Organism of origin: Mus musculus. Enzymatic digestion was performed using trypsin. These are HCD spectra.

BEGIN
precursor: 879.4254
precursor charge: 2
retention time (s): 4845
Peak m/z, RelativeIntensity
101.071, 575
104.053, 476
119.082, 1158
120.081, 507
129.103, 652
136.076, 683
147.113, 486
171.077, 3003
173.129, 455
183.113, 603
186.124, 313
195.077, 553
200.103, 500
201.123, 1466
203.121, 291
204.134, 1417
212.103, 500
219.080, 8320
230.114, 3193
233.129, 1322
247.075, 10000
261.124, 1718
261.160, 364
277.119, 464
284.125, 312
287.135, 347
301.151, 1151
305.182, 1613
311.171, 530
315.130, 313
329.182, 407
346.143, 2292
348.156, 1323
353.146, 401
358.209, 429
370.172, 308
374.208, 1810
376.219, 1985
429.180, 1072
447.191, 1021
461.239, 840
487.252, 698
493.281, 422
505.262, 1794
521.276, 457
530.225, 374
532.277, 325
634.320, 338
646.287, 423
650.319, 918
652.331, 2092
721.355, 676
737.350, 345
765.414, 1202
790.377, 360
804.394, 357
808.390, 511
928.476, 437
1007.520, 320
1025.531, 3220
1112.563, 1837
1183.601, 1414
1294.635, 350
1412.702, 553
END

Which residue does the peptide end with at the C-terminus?
Lysine, K.

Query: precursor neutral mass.
1756.836 Da, found by subtracting 1.00728 from the m/z and multiplying the difference by 2.

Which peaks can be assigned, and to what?
y1 = 147.113, y2 = 204.134, y3 = 305.182, y4 = 376.219, y5 = 505.262, y6 = 652.331, y7 = 765.414, y8 = 928.476, y9 = 1025.531, y10 = 1112.563, y11 = 1183.601, y13 = 1412.702, b2 = 247.075, b3 = 346.143, b4 = 447.191, b6 = 646.287, y1-H2O = 129.103, y2-H2O = 186.124, y4-H2O = 358.209, y5-H2O = 487.252, y6-H2O = 634.320, y9-H2O = 1007.520, y12-NH3 = 1294.635, b4-H2O = 429.180, a2 = 219.080, int(VT-CO) = 173.129, int(VT-H2O) = 183.113, int(QA) = 200.103, int(VT) = 201.123, int(TQ-H2O) = 212.103, int(TQ) = 230.114, int(PY-CO) = 233.129, int(PY) = 261.124, int(LF) = 261.160, int(FE) = 277.119, int(QAS) = 287.135, int(TQA) = 301.151, int(VTQ-H2O) = 311.171, int(VTQ) = 329.182, int(SPY) = 348.156, int(PYL) = 374.208, int(SPYL) = 461.239, int(PYLF) = 521.276, int(PYLFE) = 650.319, int(PYLFEA) = 721.355, imm(Q) = 101.071, imm(M) = 104.053, imm(F) = 120.081, imm(Y) = 136.076

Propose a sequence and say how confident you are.
- DMVTQASPYLFEATGK, probability 0.99

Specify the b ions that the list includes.
b2, b3, b4 and b6.

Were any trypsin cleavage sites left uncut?
Count: 0.

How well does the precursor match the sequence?
The computed m/z is 879.4244; the error is therefore +1.2 ppm.